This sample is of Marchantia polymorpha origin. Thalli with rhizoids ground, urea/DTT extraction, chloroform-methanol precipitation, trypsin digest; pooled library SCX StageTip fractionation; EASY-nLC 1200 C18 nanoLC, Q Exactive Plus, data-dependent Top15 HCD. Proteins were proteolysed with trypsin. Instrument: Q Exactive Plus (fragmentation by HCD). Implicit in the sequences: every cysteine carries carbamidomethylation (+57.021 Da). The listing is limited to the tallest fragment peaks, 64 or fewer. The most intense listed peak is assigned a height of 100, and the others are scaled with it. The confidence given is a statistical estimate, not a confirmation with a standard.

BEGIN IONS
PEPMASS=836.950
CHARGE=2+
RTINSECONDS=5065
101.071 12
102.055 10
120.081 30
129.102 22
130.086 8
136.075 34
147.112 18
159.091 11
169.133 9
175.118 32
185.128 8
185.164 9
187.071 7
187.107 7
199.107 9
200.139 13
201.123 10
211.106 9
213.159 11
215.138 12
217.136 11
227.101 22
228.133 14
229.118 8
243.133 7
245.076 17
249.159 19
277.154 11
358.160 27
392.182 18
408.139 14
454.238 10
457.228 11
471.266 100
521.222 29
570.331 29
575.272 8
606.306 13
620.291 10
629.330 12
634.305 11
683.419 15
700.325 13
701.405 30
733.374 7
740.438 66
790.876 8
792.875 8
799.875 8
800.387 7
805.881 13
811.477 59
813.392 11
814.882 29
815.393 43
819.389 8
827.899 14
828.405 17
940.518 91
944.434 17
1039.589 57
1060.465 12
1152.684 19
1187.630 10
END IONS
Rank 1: LYDELVEAGLVPQAR
Estimated confidence: very high
Modifications: none; Calculated mass: 1671.8832 Da; Share of listed intensity explained: 60%; Cleavages seen: 11 of 14; Neutral mass: 1671.885 Da
What each peak is:
- imm. Q, 101.071
- imm. E, 102.055
- imm. Y, 136.075
- y1+, 175.118
- LV-CO internal, 185.164
- VE-CO internal, 201.123
- VE-H2O internal, 211.106
- LV internal, 213.159
- EL-CO internal, 215.138
- VE internal, 229.118
- EL internal, 243.133
- DE internal, 245.076
- a2+, 249.159
- b2+, 277.154
- DEL internal, 358.160
- b3+, 392.182
- YDE internal, 408.139
- y4-NH3+, 454.238
- DELV internal, 457.228
- y4+, 471.266
- b4+, 521.222
- y5+, 570.331
- b5+, 634.305
- y6+, 683.419
- b6+, 733.374
- y7+, 740.438
- y8+, 811.477
- y9+, 940.518
- y10+, 1039.589